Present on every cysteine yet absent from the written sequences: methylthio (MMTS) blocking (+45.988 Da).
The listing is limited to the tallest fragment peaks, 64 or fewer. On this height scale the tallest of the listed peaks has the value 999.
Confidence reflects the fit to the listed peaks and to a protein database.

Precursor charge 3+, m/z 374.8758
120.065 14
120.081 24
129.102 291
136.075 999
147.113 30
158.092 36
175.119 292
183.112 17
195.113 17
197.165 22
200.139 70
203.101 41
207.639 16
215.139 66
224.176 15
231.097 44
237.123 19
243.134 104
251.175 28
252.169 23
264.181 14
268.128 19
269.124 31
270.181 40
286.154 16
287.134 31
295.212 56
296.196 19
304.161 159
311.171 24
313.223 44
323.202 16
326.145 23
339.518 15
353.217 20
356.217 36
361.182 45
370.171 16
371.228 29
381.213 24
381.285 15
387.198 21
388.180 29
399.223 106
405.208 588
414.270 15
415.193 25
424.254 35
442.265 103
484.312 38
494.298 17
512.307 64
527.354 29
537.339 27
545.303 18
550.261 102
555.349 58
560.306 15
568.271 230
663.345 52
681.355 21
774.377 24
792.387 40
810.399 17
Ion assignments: 136.075 imm(Y), 405.208 y3+, 175.119 y1+, 568.271 y4+, 304.161 y2+, 243.134 LE internal, 442.265 b4+, 550.261 y4-H2O+, 200.139 b2+, 215.139 LE-CO internal, 555.349 b5+, 295.212 b3-H2O+, 663.345 y5-H2O+, 231.097 TE internal, 313.223 b3+, 203.101 TE-CO internal, 792.387 y6-H2O+, 484.312 KLEL internal, 158.092 y1-NH3+, 356.217 LEL internal, 424.254 b4-H2O+, 287.134 y2-NH3+, 527.354 a5+, 388.180 y3-NH3+, 371.228 KLE internal, 537.339 b5-H2O+, 387.198 y3-H2O+, 681.355 y5+, 353.217 KLE-H2O internal, 296.196 b3-NH3+, 183.112 b2-NH3+, 810.399 y6+, 286.154 y2-H2O+, 414.270 a4+
Possible peptides:
1) AKLELYTER (0.99)
Intensity explained: 77%
Backbone bonds with an ion: 7 of 8
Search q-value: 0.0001
From protein: RCK N-terminal domain-containing protein (MARPO_0055s0072, A0A2R6WVD4)
Residues the ladder does not order: A1-K2

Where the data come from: Source organism: Marchantia polymorpha. The peptides come from proteins digested with trypsin. The instrument in this experiment was Orbitrap Exploris 480; ions were fragmented by HCD.